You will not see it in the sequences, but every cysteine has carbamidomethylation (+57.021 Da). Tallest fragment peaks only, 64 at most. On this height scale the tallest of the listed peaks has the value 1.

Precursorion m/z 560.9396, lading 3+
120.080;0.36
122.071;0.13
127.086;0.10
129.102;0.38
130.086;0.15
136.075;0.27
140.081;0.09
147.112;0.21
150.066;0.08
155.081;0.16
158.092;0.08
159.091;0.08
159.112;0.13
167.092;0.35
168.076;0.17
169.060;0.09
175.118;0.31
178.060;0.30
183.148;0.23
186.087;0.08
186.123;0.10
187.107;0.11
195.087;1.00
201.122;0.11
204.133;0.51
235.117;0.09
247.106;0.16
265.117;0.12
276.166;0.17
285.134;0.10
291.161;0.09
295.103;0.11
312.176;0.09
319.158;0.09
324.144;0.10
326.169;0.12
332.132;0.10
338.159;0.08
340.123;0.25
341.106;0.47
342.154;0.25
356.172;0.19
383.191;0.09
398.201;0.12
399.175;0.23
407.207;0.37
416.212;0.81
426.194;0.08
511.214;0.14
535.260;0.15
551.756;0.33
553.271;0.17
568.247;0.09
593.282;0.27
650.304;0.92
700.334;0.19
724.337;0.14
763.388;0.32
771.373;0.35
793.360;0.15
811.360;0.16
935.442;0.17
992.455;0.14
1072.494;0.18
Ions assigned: {"y_1": 147.112, "y_2": 204.133, "y_3": 319.158, "y_4": 416.212, "y_5": 553.271, "y_6": 700.334, "y_7": 771.373, "y_10": 1072.494, "b_2": 195.087, "b_3": 342.154, "b_4": 399.175, "b_7": 724.337, "y_1-H2O": 129.102, "y_1-NH3": 130.086, "y_2-H2O": 186.123, "y_2-NH3": 187.107, "y_4-H2O": 398.201, "y_5-H2O": 535.260, "b_3-H2O": 324.144, "b_8-H2O": 793.360, "a_2": 167.092, "int. GP-CO": 127.086, "int. GP": 155.081, "int. HP": 235.117, "int. HF": 285.134, "int. PIN(+0.98)": 326.169, "int. AFH": 356.172, "int. GPIN(+0.98)": 383.191, "imm. F": 120.080}
First choice: GHFGPIN(+0.98)SVAFHPDGK - 99%
Elemental formula: C77H109N21O22; Protein match: Eukaryotic translation initiation factor 3 subunit I (Eif3i, Q9QZD9); Location: 283-298; Taxon: Mus musculus; Precursor neutral mass: 1679.797 Da; Order not shown by the fragments: G1-H2, P5-I6, S8-V9

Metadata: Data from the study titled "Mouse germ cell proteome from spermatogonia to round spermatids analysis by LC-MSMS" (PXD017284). Taxon: Mus musculus. Sample conditions: material: male germ cells; fraction: fraction 2. Cleavage enzyme: trypsin. MS2 spectra: HCD, acquired on Q Exactive HF.